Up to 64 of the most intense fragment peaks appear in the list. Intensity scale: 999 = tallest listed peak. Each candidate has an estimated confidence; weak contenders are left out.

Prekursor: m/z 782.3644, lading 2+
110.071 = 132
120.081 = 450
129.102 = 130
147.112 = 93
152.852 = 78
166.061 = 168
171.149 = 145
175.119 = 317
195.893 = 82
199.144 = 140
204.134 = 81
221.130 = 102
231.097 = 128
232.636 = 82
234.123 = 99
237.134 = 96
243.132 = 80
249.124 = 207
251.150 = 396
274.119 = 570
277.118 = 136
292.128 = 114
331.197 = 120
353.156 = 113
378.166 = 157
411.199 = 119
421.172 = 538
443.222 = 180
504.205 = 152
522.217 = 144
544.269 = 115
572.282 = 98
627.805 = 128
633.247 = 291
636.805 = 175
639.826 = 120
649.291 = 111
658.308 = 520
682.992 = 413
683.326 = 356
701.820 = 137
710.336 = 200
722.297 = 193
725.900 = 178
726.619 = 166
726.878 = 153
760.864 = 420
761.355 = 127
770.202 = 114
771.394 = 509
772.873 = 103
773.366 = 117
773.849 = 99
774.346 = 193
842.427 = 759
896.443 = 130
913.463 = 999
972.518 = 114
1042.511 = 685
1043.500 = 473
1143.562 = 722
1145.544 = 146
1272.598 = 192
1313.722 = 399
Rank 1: [+43.0058]-TFETEAALNTHMR
Confidence in the match: near certain
Mods: carbamylation on the N-terminus
Precursor error: -0.3 ppm
Protein's organism: Homo sapiens
Precursor neutral mass: 1562.714 Da
Fragment matches:
mz,ion
110.07,imm(H)
120.08,imm(F)
175.12,y1
231.10,int(ET)
249.12,int(FE-CO)
274.12,b2-H2O
277.12,int(FE)
292.13,b2
353.16,int(NTH)
378.17,int(FET)
421.17,b3
443.22,y3
504.21,b4-H2O
522.22,b4
544.27,y4
572.28,y10++
627.81,y11-H2O++
633.25,b5-H2O
636.81,y11++
658.31,y5
701.82,y12-NH3++
710.34,y12++
722.30,b6
771.39,y6
773.37,prec-H2O++
773.85,prec-NH3++
842.43,y7
896.44,y8-NH3
913.46,y8
1042.51,y9
1143.56,y10
1272.60,y11

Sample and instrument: Sample origin: Homo sapiens. Recorded for this sample: strain: U2OS; extract: His10-SUMO-2 conjugate purification (denaturing). Digestion protease: trypsin. Fragmented using HCD.